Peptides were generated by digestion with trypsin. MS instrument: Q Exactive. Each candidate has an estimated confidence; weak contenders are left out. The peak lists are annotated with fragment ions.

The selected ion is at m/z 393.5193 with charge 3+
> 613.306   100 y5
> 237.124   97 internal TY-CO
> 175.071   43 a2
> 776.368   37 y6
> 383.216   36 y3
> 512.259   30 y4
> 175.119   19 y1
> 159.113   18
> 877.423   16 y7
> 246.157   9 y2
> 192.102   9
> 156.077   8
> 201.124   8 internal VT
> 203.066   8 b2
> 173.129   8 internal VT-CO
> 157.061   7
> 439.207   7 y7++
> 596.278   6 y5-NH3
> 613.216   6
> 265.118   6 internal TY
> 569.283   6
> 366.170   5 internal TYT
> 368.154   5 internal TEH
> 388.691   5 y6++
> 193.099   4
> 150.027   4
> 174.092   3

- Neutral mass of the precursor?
  1177.536 Da, obtained as 3 × (m/z − 1.00728).

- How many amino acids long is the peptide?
  Residues: 10.

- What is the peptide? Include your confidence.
  1. DSVTYTEHAR | 99%

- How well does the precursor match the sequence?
  Since the calculated m/z is 393.5194, the error works out to -0.2 ppm.